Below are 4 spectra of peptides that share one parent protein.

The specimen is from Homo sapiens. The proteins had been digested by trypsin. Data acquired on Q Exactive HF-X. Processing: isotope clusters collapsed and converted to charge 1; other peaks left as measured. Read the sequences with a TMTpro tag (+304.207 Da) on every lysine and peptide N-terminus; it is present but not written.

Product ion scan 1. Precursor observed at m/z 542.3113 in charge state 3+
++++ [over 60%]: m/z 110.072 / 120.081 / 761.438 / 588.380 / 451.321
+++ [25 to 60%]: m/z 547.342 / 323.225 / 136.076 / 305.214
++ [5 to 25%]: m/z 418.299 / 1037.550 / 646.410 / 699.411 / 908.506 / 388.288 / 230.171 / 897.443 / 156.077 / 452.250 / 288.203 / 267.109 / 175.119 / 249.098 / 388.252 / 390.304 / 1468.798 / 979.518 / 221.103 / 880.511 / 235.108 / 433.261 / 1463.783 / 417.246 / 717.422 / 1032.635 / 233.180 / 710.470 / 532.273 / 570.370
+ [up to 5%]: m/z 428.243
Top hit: LEVDFEHK, probability 99%
Peaks accounted for: 451.321 is y1 +K, 588.380 is y2 +H, 717.422 is y3 +E, 979.518 is y5 +DF, 418.299 is b1 +L, 547.342 is b2 +E, 646.410 is b3 +V, 761.438 is b4 +D, 908.506 is b5 +F, 1037.550 is b6 +E, 570.370 is y2-18, 699.411 is y3-18, 390.304 is a1, 880.511 is a5, 249.098 is internal EH-18, 267.109 is internal EH, 110.072 is Imm-H, 120.081 is Imm-F, 305.214 is whole tag

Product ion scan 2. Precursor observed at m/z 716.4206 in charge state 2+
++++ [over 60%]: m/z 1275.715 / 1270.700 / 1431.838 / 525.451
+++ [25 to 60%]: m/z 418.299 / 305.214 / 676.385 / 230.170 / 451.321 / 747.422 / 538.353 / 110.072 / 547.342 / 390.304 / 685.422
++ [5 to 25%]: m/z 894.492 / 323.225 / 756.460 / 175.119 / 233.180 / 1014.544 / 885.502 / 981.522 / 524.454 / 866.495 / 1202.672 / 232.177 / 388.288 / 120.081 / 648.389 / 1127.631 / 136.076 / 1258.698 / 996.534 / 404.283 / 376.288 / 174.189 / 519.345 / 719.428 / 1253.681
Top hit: LEEAFSK, probability 99%
Peaks accounted for: 451.321 is y1 +K, 538.353 is y2 +S, 685.422 is y3 +F, 756.460 is y4 +A, 885.502 is y5 +E, 1014.544 is y6 +E, 418.299 is b1 +L, 547.342 is b2 +E, 676.385 is b3 +E, 747.422 is b4 +A, 894.492 is b5 +F, 981.522 is b6 +S, 996.534 is y6-18, 390.304 is a1, 519.345 is a2, 648.389 is a3, 719.428 is a4, 866.495 is a5, 1431.838 is precursor, 120.081 is Imm-F, 305.214 is whole tag

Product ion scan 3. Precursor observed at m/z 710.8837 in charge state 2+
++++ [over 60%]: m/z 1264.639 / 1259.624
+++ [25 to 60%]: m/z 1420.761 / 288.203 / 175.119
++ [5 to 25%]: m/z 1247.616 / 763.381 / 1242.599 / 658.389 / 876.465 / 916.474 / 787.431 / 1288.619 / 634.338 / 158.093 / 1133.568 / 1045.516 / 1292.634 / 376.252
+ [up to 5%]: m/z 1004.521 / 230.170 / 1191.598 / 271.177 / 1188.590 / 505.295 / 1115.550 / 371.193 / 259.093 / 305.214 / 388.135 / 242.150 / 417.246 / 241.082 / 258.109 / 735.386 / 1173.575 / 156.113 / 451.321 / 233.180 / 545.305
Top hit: AEEELQELR, probability 99%
Peaks accounted for: 175.119 is y1 +R, 288.203 is y2 +L, 417.246 is y3 +E, 545.305 is y4 +Q, 658.389 is y5 +L, 787.431 is y6 +E, 916.474 is y7 +E, 1045.516 is y8 +E, 376.252 is b1 +A, 505.295 is b2 +E, 634.338 is b3 +E, 763.381 is b4 +E, 876.465 is b5 +L, 1004.521 is b6 +Q, 1133.568 is b7 +E, 158.093 is y1-17, 271.177 is y2-17, 1115.550 is b7-18, 735.386 is a4, 1420.761 is precursor, 371.193 is internal ELQ, 388.135 is internal EEE, 305.214 is whole tag

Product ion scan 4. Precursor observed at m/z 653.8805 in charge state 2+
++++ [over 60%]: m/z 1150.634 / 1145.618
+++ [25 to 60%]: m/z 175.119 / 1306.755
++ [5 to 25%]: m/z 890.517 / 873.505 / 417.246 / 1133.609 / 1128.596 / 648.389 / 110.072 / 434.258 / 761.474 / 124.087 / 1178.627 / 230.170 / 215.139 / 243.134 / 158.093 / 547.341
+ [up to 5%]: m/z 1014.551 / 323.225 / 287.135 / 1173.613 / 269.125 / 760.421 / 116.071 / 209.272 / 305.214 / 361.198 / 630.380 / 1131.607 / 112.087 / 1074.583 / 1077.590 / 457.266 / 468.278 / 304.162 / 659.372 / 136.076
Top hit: ELTLEIER, probability 99%
Peaks accounted for: 175.119 is y1 +R, 304.162 is y2 +E, 417.246 is y3 +I, 659.372 is y5 +LE, 760.421 is y6 +T, 873.505 is y7 +L, 434.258 is b1 +E, 547.341 is b2 +L, 648.389 is b3 +T, 761.474 is b4 +L, 890.517 is b5 +E, 158.093 is y1-17, 287.135 is y2-17, 630.380 is b3-18, 1306.755 is precursor, 457.266 is internal LTLE, 112.087 is Imm-R-17, 305.214 is whole tag

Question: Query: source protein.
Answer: Filamin-A-interacting protein 1 (FILIP1, Q7Z7B0).

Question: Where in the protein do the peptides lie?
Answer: LEVDFEHK (299-306), AEEELQELR (355-363), LEEAFSK (438-444), ELTLEIER (631-638).

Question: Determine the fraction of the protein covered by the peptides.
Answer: The coverage comes to 32 of 1213 residues, or 3%.